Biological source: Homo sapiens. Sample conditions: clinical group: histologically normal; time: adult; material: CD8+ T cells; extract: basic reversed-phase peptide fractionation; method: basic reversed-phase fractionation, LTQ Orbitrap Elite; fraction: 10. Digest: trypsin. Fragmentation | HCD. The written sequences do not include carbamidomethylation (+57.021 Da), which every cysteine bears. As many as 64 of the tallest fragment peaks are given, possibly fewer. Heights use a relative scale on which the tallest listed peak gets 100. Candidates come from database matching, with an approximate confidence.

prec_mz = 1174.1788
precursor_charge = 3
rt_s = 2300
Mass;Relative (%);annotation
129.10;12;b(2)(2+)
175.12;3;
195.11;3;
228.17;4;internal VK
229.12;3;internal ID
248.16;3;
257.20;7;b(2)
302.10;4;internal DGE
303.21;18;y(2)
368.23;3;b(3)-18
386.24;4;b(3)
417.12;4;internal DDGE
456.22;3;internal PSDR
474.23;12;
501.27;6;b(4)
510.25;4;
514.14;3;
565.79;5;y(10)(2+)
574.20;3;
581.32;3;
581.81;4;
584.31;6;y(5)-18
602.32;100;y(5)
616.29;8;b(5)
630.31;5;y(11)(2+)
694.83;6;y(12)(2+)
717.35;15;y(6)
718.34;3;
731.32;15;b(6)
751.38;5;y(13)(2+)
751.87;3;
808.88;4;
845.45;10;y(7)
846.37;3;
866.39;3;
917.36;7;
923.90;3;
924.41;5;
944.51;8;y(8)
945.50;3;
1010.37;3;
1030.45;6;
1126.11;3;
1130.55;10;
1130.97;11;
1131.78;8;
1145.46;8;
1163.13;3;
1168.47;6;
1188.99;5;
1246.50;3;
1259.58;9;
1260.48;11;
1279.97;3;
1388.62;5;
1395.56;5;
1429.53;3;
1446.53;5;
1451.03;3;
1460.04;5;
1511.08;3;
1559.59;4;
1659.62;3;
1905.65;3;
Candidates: {"KKEDDDGEIDDGEIDDDDLEEGEVKDPSDRK": "99%"}
PTMs: none
Molecular formula: C141H222N38O67
Precursor error: +0.4 ppm
Backbone bonds with an ion: 14 of 30
Source protein: Zinc finger CCCH domain-containing protein 18 (ZC3H18, Q86VM9)
Position in protein: 187-217
Taxon: Homo sapiens
Residues whose order the peaks leave open: G7-D18, G22-E23, P27-D29, R30-K31